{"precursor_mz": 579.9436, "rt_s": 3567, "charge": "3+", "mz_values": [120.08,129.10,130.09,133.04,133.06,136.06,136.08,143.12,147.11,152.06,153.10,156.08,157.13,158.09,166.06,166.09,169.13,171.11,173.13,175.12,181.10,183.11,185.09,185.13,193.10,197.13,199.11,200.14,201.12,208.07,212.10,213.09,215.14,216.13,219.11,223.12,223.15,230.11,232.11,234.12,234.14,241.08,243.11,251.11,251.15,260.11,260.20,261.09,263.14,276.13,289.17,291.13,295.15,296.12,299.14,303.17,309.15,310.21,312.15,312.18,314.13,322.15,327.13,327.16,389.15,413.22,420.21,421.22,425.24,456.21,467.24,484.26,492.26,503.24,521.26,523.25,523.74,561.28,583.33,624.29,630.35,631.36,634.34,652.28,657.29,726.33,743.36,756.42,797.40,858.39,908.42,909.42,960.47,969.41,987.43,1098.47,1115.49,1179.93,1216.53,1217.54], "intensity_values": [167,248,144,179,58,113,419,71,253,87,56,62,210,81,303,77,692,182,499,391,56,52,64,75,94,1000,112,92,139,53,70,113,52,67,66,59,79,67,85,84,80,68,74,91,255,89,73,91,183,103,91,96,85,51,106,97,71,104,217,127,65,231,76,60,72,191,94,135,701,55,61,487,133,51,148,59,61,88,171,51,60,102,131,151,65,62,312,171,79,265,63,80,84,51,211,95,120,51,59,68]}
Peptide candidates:
- [Delta:H(2)C(2)]-LGLDPTQEDC[Carbamidomethyl]VATHR (probable)
Modified residues: an acetaldehyde adduct on the N-terminus and carbamidomethylation on C10 | Error: -3.6 ppm | Explained intensity: 42% | Bonds covered: 13 of 14 | Source protein: Hexokinase-2 (HK2, P52789) | Residues: 359-373 | Organism: Homo sapiens
Assignments: 133.04 = imm C(cam) | 158.09 = y1-NH3 | 169.13 = a2 | 175.12 = y1 | 197.13 = b2 | 234.12 = y4-NH3^2 | 295.15 = y2-NH3 | 296.12 = internal-DPT-H2O | 309.15 = internal-PTQ-H2O | 310.21 = b3 | 312.18 = y2 | 314.13 = internal-DPT | 327.16 = internal-PTQ | 413.22 = y3 | 425.24 = b4 | 456.21 = internal-PTQE | 484.26 = y4 | 583.33 = y5 | 657.29 = y11^2 | 726.33 = y6-NH3 | 743.36 = y6 | 858.39 = y7 | 969.41 = y8-H2O | 987.43 = y8 | 1098.47 = y9-NH3 | 1115.49 = y9 | 1216.53 = y10 | 1217.54 = y10 isotope

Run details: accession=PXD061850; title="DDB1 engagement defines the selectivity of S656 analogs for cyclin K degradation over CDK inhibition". The sample is from Homo sapiens. Experimental condition: strain: OCI-AML5; material: cells. enzyme=trypsin. MS/MS on Q Exactive HF, fragmentation by HCD.